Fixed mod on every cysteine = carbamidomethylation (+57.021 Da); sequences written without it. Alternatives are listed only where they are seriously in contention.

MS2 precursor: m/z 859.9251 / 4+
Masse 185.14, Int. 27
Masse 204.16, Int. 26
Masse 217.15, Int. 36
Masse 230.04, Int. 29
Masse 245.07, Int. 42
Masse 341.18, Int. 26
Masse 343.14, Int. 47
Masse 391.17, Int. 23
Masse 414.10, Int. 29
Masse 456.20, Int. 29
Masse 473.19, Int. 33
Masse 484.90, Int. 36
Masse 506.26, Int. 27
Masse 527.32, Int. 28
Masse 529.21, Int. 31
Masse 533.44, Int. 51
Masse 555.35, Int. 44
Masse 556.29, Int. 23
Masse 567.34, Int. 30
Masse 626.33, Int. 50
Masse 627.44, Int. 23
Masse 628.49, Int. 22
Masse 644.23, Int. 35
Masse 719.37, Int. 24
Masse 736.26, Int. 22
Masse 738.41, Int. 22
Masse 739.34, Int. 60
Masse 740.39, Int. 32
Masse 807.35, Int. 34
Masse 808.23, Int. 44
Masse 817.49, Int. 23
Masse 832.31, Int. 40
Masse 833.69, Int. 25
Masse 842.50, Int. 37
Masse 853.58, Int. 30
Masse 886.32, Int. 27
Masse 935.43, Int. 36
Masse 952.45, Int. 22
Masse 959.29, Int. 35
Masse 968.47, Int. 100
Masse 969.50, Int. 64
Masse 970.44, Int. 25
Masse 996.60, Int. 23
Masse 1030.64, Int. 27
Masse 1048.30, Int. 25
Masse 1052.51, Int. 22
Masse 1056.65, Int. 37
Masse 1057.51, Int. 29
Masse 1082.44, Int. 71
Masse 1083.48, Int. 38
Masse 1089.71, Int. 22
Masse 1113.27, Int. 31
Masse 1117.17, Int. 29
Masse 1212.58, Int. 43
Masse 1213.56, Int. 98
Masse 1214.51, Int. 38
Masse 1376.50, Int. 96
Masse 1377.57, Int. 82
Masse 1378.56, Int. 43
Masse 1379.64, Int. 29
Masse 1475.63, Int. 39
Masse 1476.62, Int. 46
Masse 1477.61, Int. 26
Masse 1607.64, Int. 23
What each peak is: {"204.16": "y2 +GK", "341.18": "y3 +H", "529.21": "y5 +ST", "644.23": "y6 +D", "807.35": "y7 +Y", "935.43": "y8 +Q", "1082.44": "y9 +F", "1213.56": "y10 +M", "1376.50": "y11 +Y", "1475.63": "y12 +V", "738.41": "y12(2+)", "1056.65": "y17(2+)", "1113.27": "y18(2+) +I", "343.14": "b3 +KVD", "456.20": "b4 +I", "555.35": "b5 +V", "626.33": "b6 +A", "739.34": "b7 +I", "853.58": "b8 +N", "968.47": "b9 +D", "484.90": "b9(2+)", "533.44": "b10(2+) +P", "1212.58": "b11 +F", "527.32": "a5", "627.44": "b6 M+1", "740.39": "b7 M+1", "969.50": "b9 M+1", "1083.48": "y9 M+1", "1214.51": "y10 M+1", "1377.57": "y11 M+1"}
Sequences that fit:
- KVDIVAINDPFIDLNYMVYMFQYDSTHGK (very strong, 99%)
Calculated mass: 3435.6519 Da
Share of listed intensity explained: 58%
Species: Homo sapiens
Termini: one end was not made by the enzyme

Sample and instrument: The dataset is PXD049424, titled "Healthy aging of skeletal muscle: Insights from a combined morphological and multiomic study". The origin of the sample is Homo sapiens. Cryosections lysed in SDS buffer with sonication, reduced (TCEP), alkylated (IAA), S-Trap trypsin digestion; nano-LC C18 120 min gradient, DIA acquisition on Orbitrap with iRT standards; MaxQuant library-based LFQ. Conditions of this sample: material: skeletal muscle biopsy; clinical group: healthy (no neuromuscular disorder); extract: whole tissue protein lysate, tryptic digest. The digesting enzyme was trypsin. The peptide ions were fragmented by HCD; the mass spectrometer was Orbitrap Fusion Lumos. Fragment tolerance: 0.5 m/z.